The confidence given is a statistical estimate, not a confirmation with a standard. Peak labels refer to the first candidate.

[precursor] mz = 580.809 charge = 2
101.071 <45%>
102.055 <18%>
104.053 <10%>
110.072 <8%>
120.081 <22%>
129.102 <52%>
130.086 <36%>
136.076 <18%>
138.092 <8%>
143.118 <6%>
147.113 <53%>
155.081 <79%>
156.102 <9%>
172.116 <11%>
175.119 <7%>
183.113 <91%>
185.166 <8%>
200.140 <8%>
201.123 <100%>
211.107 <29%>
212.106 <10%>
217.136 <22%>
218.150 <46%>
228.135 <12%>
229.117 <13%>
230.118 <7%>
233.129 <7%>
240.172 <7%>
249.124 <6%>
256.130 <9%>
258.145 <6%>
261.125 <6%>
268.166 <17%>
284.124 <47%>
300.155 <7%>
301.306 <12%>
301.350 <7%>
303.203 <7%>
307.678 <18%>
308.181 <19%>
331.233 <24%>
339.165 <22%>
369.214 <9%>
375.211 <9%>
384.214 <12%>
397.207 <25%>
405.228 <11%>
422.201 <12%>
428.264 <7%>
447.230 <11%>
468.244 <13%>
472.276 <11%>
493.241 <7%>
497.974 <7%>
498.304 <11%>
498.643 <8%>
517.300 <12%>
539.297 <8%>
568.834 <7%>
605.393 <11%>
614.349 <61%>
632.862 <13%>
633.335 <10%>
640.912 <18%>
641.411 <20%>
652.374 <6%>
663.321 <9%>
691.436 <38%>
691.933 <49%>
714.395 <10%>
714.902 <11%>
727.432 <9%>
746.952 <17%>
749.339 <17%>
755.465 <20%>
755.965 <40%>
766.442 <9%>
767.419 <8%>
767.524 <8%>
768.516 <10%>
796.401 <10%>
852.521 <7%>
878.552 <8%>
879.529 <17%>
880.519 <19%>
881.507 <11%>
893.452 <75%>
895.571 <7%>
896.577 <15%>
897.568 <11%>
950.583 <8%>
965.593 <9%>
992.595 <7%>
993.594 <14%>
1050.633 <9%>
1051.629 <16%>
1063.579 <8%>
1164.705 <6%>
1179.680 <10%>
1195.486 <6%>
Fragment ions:
y1+ +R 175.119
y3+ +MV 405.228
y5+ +LD 633.335
y6+ +Y 796.401
y7+ +P 893.452
y7++ 447.230
b2+ +PG 155.081
b3+ +L 268.166
a3+ 240.172
imm. M 104.053
imm. Y 136.076
Top candidate: PGLPYLDMVR [90%]
Modified residues: none
Molecular formula: C53H85N13O14S
Calculated mass: 1159.6060 Da
Explained intensity: 14%
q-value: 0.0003
Measured neutral mass: 1159.603 Da
Order not fixed by the main ion series: P1-G2, L6-D7, M8-V9

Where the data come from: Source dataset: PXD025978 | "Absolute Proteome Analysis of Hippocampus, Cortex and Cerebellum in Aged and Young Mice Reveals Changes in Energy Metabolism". The analysed material came from Mus musculus. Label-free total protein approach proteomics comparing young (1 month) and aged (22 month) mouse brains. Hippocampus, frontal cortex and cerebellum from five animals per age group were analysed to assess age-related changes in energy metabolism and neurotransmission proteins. Sample conditions: strain: C57BL/10J; extract: SDS lysate, MED FASP LysC and trypsin digest. Proteins were proteolysed with trypsin. Instrument used: Q Exactive HF. Fragmentation used: HCD.